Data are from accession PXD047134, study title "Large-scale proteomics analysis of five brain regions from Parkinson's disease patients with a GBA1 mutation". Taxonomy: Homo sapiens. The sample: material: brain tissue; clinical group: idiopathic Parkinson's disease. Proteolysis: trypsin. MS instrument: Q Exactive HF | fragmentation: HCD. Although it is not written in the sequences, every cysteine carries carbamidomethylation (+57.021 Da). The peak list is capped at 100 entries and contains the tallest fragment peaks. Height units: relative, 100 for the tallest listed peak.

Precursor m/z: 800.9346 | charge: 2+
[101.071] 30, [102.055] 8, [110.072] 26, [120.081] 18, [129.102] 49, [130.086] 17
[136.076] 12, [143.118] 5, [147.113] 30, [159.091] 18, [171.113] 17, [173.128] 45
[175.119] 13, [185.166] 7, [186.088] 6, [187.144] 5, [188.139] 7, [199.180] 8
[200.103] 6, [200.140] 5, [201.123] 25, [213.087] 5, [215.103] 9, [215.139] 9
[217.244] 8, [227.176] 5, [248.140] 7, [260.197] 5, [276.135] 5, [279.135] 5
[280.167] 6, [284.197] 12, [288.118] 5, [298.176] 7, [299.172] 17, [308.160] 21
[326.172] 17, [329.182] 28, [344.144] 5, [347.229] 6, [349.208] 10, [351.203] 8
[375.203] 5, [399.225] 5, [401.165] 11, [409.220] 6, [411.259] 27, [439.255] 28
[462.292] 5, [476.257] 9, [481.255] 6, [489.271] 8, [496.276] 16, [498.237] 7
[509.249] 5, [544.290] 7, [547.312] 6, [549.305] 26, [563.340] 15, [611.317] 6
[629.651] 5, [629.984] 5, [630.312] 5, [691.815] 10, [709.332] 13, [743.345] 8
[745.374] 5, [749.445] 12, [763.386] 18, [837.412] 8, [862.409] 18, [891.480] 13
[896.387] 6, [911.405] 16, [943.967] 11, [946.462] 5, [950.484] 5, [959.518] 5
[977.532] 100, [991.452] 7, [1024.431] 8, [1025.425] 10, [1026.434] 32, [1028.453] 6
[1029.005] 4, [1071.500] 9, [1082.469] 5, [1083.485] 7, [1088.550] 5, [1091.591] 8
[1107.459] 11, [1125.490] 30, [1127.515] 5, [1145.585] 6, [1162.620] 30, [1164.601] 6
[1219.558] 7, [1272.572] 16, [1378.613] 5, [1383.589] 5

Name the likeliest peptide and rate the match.
(pyro)-QTIIGQPMSVTITTK
Probability: 0.99

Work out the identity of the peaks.
101.071 immonium Q, 129.102 y(1)-H2O, 130.086 y(1)-NH3, 147.113 y(1), 213.087 b(2), 284.197 int IIG, 298.176 a(3), 299.172 int IGQ, 308.160 b(3)-H2O, 326.172 b(3), 349.208 y(3), 411.259 a(4), 439.255 b(4), 462.292 y(4), 489.271 y(9) 2+, 496.276 b(5), 544.290 y(10)-H2O 2+, 563.340 y(5), 749.445 y(7), 959.518 y(9)-H2O, 977.532 y(9), 1145.585 y(11)-NH3, 1162.620 y(11)